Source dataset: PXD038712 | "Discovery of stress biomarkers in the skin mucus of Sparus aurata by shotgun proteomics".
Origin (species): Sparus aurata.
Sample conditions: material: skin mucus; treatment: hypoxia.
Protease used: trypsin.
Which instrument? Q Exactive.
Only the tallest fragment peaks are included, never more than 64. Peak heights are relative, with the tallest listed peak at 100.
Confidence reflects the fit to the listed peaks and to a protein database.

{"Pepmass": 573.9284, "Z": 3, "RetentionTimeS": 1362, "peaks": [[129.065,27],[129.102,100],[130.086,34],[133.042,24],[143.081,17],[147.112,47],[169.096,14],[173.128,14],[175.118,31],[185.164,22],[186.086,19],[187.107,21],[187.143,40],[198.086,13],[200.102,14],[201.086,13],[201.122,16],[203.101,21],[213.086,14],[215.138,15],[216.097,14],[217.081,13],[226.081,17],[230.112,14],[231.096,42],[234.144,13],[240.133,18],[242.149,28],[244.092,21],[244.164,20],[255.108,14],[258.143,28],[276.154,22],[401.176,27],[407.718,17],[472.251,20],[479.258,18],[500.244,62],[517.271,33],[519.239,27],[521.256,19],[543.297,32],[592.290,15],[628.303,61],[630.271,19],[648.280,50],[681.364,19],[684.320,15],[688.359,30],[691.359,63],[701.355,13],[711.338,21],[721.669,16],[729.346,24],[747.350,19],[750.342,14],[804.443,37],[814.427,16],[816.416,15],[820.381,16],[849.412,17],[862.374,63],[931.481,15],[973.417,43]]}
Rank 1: DREVQTEDVENEEK
Confidence in the match: very strong
Close rivals: n/a
Molecular formula: C68H110N20O32
Calculated monoisotopic mass: 1718.7595 Da
Mass error: +2.2 ppm
Explained intensity: 44%
Backbone bonds with an ion: 11 of 13
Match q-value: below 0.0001
Taxon: Sparus aurata
Precursor neutral mass: 1718.763 Da
Peaks accounted for: 129.102 -> y1-H2O, 130.086 -> y1-NH3, 147.112 -> y1, 203.101 -> y3^2, 255.108 -> b2-NH3, 258.143 -> y2-H2O, 276.154 -> y2, 401.176 -> b3, 472.251 -> a4, 500.244 -> b4, 519.239 -> y4, 628.303 -> b5, 630.271 -> y5-H2O, 648.280 -> y5, 701.355 -> a6, 711.338 -> b6-H2O, 729.346 -> b6, 747.350 -> y6, 862.374 -> y7, 973.417 -> b8